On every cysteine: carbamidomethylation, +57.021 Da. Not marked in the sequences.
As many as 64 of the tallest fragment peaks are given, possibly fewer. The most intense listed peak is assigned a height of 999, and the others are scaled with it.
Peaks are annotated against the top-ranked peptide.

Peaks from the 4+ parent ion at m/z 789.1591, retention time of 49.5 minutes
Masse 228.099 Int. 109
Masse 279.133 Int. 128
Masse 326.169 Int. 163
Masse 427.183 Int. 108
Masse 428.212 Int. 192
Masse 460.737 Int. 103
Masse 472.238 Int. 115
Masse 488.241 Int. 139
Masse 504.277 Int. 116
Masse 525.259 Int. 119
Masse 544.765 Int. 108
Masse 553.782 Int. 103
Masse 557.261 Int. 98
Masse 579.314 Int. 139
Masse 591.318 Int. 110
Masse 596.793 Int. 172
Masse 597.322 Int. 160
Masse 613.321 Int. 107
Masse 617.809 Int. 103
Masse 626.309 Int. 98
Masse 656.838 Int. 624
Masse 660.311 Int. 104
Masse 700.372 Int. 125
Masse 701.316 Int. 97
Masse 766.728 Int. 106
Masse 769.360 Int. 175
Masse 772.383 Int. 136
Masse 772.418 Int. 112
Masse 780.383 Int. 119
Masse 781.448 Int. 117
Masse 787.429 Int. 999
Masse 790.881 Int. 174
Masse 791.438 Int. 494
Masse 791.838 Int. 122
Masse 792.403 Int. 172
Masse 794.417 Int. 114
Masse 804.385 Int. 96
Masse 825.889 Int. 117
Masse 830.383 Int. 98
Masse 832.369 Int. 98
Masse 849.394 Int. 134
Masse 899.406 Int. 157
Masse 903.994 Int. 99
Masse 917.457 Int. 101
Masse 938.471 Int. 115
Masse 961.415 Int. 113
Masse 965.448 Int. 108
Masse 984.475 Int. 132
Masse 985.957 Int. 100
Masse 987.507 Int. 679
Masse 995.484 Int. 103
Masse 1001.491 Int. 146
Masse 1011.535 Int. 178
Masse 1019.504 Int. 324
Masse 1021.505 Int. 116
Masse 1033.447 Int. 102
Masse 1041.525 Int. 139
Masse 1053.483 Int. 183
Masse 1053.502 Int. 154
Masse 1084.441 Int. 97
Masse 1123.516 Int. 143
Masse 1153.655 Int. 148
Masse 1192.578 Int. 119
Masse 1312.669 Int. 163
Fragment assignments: 781.448 [y7]; 1153.655 [y11]; 903.994 [y17²⁺]; 472.238 [b5]; 830.383 [b9]; 525.259 [b6-H2O]; 626.309 [b7-H2O]; 899.406 [b10-H2O]
Plausible peptides:
1) (+26)-VTSASATGESLTSEQQNGLLVTTASPHSLLK (confidence 0.30)

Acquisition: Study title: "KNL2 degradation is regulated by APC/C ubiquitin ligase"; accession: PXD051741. The sample was sourced from Arabidopsis thaliana. Sample conditions: extract: IgG bead affinity purification, in-gel tryptic digest. Peptides were produced with trypsin as the protease. For these measurements the instrument was maXis.